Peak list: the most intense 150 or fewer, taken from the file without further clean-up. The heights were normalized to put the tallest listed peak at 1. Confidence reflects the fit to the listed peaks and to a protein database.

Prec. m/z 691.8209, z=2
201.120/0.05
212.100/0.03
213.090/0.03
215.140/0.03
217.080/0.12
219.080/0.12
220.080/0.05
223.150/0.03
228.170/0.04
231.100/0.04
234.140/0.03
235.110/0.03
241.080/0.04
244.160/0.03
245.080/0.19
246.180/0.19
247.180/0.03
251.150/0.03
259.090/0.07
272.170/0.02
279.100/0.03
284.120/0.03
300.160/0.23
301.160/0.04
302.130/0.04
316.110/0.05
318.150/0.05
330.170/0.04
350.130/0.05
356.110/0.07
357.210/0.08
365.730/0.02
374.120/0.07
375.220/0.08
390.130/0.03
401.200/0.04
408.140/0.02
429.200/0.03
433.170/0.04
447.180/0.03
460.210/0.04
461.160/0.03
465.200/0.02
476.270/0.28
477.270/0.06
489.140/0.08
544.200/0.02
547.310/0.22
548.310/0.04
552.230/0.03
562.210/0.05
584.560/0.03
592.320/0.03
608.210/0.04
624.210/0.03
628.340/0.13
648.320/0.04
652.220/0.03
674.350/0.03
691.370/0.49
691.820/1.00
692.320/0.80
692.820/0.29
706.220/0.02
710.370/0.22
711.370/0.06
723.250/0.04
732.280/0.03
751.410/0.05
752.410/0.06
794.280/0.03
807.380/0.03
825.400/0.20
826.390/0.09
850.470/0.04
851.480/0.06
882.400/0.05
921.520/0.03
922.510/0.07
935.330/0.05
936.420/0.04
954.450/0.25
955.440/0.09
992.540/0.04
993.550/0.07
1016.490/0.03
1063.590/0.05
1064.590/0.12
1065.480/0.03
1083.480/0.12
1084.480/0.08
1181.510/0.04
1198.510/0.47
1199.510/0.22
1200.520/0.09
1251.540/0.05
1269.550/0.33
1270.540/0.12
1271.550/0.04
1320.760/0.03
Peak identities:
691.820 → prec++
692.320 → prec++ isotope
1198.510 → y(10)
1269.550 → y(11)
692.820 → prec++ 2nd isotope
476.270 → y(4)
954.450 → y(8)
300.160 → b(3)
1199.510 → y(10) isotope
710.370 → y(6)
547.310 → y(5)
825.400 → y(7)
246.180 → y(2)
1083.480 → y(9)
1200.520 → y(10) 2nd isotope
357.210 → y(3)-H2O
375.220 → y(3)
1084.480 → y(9) isotope
356.110 → internal DEE-H2O
259.090 → internal EE
374.120 → internal DEE
711.370 → y(6) isotope
477.270 → y(4) isotope
1251.540 → y(11)-H2O
401.200 → a(4)
241.080 → internal EE-H2O
548.310 → y(5) isotope
936.420 → y(8)-H2O
301.160 → b(3) isotope
228.170 → y(2)-H2O
807.380 → y(7)-H2O
279.100 → internal DY
429.200 → b(4)
1065.480 → y(9)-H2O
235.110 → internal YA
390.130 → internal EDY-H2O
408.140 → internal EDY
465.200 → internal YATE
Assignment: IADEEDYATEVK (99%)
Elemental formula: C59H91N13O25
Intensity explained: 63%
Backbone bonds with an ion: 10 of 11
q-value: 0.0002

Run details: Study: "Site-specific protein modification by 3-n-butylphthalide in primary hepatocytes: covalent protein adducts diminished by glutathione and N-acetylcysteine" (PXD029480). The sample comes from Rattus norvegicus. enzyme=trypsin. Run on Q Exactive HF-X.